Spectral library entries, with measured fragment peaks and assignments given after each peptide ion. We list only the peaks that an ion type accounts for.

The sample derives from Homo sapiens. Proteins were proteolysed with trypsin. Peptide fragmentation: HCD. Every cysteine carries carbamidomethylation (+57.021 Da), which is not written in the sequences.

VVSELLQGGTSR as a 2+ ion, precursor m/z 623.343
101.072(7%) [Q immonium]
102.055(8%) [E immonium]
112.088(5%) [R-NH3 immonium]
158.092(9%) [y1-NH3]
169.097(6%) [int(VS-H2O)]
171.076(4%) [int(TS-H2O)]
171.149(100%) [a2]
175.119(25%) [y1]
187.108(5%) [int(VS)]
189.087(9%) [int(TS)]
199.072(5%) [int(SE-H2O)]
199.144(38%) [b2]
199.181(5%) [int(LL-CO)]
215.139(6%) [int(EL-CO)]
217.082(33%) [int(SE)]
227.176(6%) [int(LL)]
242.150(5%) [int(LQ)]
243.133(5%) [int(EL)]
245.124(5%) [y2-NH3]
262.152(4%) [y2]
268.166(8%) [b3-H2O]
286.176(7%) [b3]
298.140(9%) [int(VSE-H2O)]
312.155(6%) [int(SEL-H2O)]
316.149(6%) [int(VSE)]
330.166(30%) [int(SEL)]
397.209(7%) [b4-H2O]
415.215(5%) [b4]
420.220(8%) [y4]
429.234(9%) [int(VSEL)]
443.252(6%) [int(SELL)]
460.213(4%) [y5-NH3]
477.242(44%) [y5]
587.290(6%) [y6-H2O]
588.275(15%) [y6-NH3]
605.300(49%) [y6]
701.361(4%) [y7-NH3]
718.384(56%) [y7]
831.468(31%) [y8]
960.512(12%) [y9]
1029.526(4%) [y10-H2O]
1047.543(80%) [y10]
1146.611(6%) [y11]
Estimated probability: 99%

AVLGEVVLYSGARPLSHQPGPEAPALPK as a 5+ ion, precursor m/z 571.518
101.071(19%) [Q immonium]
102.055(14%) [E immonium]
110.071(21%) [H immonium]
129.102(31%) [y1-H2O]
130.086(9%) [y1-NH3]
136.075(74%) [Y immonium]
143.118(100%) [a2]
147.112(18%) [y1]
169.097(15%) [int(AP)]
171.112(76%) [b2]
185.164(14%) [int(VL-CO)]
187.071(18%) [int(GE)]
201.123(14%) [int(LS)]
213.160(8%) [int(VL)]
226.154(17%) [y2-H2O]
244.165(93%) [y2]
263.173(40%) [y5 2+]
282.180(8%) [int(PAL)]
283.141(10%) [int(QPG)]
284.197(9%) [b3]
286.139(24%) [int(GEV)]
300.155(32%) [int(LGE)]
357.249(10%) [y3]
381.174(15%) [int(PGPE)]
385.206(8%) [int(GEVV)]
399.222(22%) [int(VLGE)]
411.737(13%) [y8 2+]
488.776(44%) [y10 2+]
525.338(39%) [y5]
541.336(10%) [a6]
569.327(29%) [b6]
596.375(12%) [y6]
637.340(11%) [y19 3+]
668.397(14%) [b7]
691.699(16%) [y20 3+]
729.395(14%) [y21 3+]
822.471(13%) [y8]
879.497(9%) [y9]
955.514(10%) [y19 2+]
976.544(71%) [y10]
Estimated probability: 99%

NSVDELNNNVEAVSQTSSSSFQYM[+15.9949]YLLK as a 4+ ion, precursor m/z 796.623
101.071(23%) [Q immonium]
102.055(21%) [E immonium]
120.081(100%) [F immonium]
129.102(27%) [y1-H2O]
130.086(28%) [y1-NH3]
136.076(74%) [Y immonium]
147.113(79%) [y1]
174.088(47%) [a2]
202.082(65%) [b2]
260.197(45%) [y2]
283.141(58%) [b3-H2O]
300.155(42%) [int(VEA)]
301.153(41%) [b3]
317.148(23%) [int(SQT)]
536.347(43%) [y4]
545.219(26%) [b5]
658.303(21%) [b6]
846.442(95%) [y6]
974.504(86%) [y7]
983.404(50%) [b9-NH3]
1000.431(69%) [b9]
1121.573(58%) [y8]
1208.603(43%) [y9]
1295.631(27%) [y10]
1382.654(56%) [y11]
1469.686(61%) [y12]
1570.755(43%) [y13]
Estimated probability: 99%

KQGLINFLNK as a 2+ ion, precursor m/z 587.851
101.071(9%) [Q immonium]
101.108(8%) [a1]
120.081(22%) [F immonium]
129.102(100%) [y1-H2O]
130.086(12%) [y1-NH3]
147.112(27%) [y1]
239.149(10%) [b2-H2O]
240.134(12%) [b2-NH3]
244.129(10%) [y2-NH3]
257.160(7%) [b2]
261.155(29%) [y2]
262.118(3%) [int(NF)]
299.170(5%) [int(QGL)]
374.240(7%) [y3]
427.264(3%) [b4]
514.797(3%) [b9 2+]
521.309(8%) [y4]
540.348(2%) [b5]
579.338(8%) [precursor-NH3 2+]
635.349(13%) [y5]
637.365(3%) [b6-NH3]
654.388(5%) [b6]
748.438(9%) [y6]
784.427(3%) [b7-NH3]
801.460(11%) [b7]
914.548(6%) [b8]
918.539(25%) [y8]
1028.575(5%) [b9]
1029.570(15%) [y9-NH3]
1046.598(11%) [y9]
Estimated probability: 99%

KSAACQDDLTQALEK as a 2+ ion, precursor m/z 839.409
101.071(5%) [Q immonium]
101.108(10%) [a1]
102.055(4%) [E immonium]
129.102(100%) [y1-H2O]
130.086(18%) [y1-NH3]
133.043(5%) [C(cam) immonium]
147.112(44%) [y1]
198.123(4%) [b2-H2O]
200.102(5%) [int(QA)]
216.135(11%) [b2]
230.113(12%) [int(TQ)]
258.144(32%) [y2-H2O]
276.155(44%) [y2]
287.172(10%) [b3]
303.112(4%) [int(AAC)]
358.208(14%) [b4]
389.238(34%) [y3]
460.275(32%) [y4]
536.743(5%) [b10-H2O 2+]
545.743(19%) [b10 2+]
571.309(5%) [y5-NH3]
588.331(6%) [y5]
600.764(5%) [b11-H2O 2+]
601.265(5%) [b11-NH3 2+]
609.773(11%) [b11 2+]
636.286(5%) [b12-H2O 2+]
636.780(5%) [b12-NH3 2+]
645.290(21%) [b12 2+]
652.299(5%) [y11-NH3 2+]
689.380(14%) [y6]
761.327(13%) [b7]
802.464(18%) [y7]
830.404(25%) [precursor-H2O 2+]
830.900(40%) [precursor-NH3 2+]
876.343(19%) [b8]
917.496(21%) [y8]
989.435(16%) [b9]
1032.516(22%) [y9]
1072.490(9%) [b10-H2O]
1090.472(18%) [b10]
1160.573(19%) [y10]
1218.525(6%) [b11]
1272.550(4%) [b12-NH3]
1289.581(20%) [b12]
1320.597(23%) [y11]
1391.625(12%) [y12]
1402.650(16%) [b13]
1462.668(14%) [y13]
1531.687(12%) [b14]
1549.697(18%) [y14]
Estimated probability: 99%